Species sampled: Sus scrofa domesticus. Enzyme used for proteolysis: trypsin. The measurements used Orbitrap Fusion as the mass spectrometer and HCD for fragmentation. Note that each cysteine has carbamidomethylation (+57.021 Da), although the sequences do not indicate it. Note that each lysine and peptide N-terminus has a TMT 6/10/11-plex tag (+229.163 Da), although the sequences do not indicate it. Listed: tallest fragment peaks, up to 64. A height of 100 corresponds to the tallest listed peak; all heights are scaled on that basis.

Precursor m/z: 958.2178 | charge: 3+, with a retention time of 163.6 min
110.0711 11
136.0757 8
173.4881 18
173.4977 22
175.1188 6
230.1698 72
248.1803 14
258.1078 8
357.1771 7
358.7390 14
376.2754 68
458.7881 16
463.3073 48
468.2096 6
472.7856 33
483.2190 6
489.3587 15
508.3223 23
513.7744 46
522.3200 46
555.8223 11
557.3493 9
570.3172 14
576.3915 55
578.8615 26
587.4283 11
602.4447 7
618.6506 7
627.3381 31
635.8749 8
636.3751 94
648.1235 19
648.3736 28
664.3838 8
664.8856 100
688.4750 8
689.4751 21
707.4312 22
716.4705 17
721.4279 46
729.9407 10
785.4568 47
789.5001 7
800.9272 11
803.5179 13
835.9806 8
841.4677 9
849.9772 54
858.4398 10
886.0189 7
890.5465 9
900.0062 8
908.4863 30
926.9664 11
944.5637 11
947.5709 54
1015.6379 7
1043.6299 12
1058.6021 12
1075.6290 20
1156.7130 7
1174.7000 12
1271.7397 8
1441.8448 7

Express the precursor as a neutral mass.
2871.632 Da = 3 × (m/z − 1.00728).

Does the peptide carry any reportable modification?
Yes, record deamidation on N7.

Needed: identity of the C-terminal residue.
Residue: lysine (K).

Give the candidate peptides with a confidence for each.
KEPMVIN[Deamidated]GIQEVQGSNILSK
Conf.: 0.99

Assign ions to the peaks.
y1 at 376.2754, y2 at 463.3073, y3 at 576.3915, y4 at 689.4751, y5 at 803.5179, y6 at 890.5465, y7 at 947.5709, y8 at 1075.6290, y9 at 1174.7000, b1 at 587.4283, b2 at 716.4705, b2^2 at 358.7390, b4 at 944.5637, b4^2 at 472.7856, b5 at 1043.6299, b5^2 at 522.3200, b6 at 1156.7130, b6^2 at 578.8615, b7 at 1271.7397, b7^2 at 636.3751, b8^2 at 664.8856, b9 at 1441.8448, b9^2 at 721.4279, b10^2 at 785.4568, b11^2 at 849.9772, y8-17 at 1058.6021, b11-17^2 at 841.4677, a2 at 688.4750, a5 at 1015.6379, int QE at 258.1078, int QEV at 357.1771, tag ion at 230.1698